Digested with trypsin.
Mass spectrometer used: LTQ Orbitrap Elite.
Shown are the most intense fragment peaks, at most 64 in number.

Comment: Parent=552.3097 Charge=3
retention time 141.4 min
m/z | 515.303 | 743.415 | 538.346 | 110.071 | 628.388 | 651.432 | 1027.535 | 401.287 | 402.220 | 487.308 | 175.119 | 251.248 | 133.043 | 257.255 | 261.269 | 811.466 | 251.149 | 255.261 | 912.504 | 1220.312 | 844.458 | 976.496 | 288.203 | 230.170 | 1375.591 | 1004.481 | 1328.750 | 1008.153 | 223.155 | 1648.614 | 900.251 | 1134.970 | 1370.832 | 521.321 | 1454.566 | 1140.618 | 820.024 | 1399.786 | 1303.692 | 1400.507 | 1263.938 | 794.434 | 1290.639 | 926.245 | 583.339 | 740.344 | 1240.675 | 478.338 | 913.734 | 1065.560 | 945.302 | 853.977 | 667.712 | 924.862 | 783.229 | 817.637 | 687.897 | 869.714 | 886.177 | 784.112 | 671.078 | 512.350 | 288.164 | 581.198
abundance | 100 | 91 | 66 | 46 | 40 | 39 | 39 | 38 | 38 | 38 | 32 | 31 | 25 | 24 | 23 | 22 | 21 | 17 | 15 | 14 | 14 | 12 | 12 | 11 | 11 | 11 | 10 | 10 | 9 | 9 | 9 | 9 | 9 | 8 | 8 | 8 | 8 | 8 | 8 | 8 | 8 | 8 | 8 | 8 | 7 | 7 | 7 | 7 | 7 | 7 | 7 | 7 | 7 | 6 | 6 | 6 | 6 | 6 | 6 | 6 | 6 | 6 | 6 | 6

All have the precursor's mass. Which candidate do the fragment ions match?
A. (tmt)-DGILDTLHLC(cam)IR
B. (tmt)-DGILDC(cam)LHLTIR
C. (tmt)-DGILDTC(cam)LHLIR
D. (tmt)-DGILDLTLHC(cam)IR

C

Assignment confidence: high, 99%
Marked peaks:
m/z 110.071: imm(H)
m/z 133.043: imm(C(cam))
m/z 175.119: y1
m/z 223.155: internal-LH-CO
m/z 230.170: intact tag
m/z 251.149: internal-LH
m/z 288.203: y2
m/z 401.287: y3
m/z 402.220: b2
m/z 487.308: a3
m/z 515.303: b3
m/z 521.321: y4-NH3
m/z 538.346: y4
m/z 628.388: b4
m/z 651.432: y5
m/z 743.415: b5
m/z 794.434: y6-NH3
m/z 811.466: y6
m/z 844.458: b6
m/z 912.504: y7
m/z 1027.535: y8
m/z 1140.618: y9